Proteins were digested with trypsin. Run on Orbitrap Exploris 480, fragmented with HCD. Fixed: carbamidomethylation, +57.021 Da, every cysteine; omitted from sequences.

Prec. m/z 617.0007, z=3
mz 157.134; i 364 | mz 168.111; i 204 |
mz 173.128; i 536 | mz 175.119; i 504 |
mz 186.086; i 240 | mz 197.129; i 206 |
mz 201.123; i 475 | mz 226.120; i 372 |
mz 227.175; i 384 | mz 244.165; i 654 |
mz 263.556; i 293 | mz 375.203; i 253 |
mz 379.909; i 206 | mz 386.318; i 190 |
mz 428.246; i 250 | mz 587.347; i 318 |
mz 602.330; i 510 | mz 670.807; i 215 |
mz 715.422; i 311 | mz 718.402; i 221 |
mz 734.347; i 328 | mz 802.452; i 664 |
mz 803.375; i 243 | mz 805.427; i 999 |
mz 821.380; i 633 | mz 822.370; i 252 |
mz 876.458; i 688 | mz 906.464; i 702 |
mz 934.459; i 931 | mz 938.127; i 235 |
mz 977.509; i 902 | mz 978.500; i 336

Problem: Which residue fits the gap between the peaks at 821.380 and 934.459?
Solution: They sit 113.079 apart, and that matches leucine or isoleucine (L/I) (residue mass 113.084).

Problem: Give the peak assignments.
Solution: 934.46 b8, 906.46 a8, 802.45 y7, 244.17 y2, 821.38 b7, 602.33 y5, 734.35 b6, 715.42 y6, 375.20 y3, 803.38 b7-H2O

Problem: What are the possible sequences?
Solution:
1. YLRGEDSLLSIVQMPK 99%

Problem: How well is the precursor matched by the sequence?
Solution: m/z (calc) = 617.0011; error = -0.7 ppm.

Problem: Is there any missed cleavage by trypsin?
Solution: After R3; 1 in total.

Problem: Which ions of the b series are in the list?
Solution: b6, b7 and b8.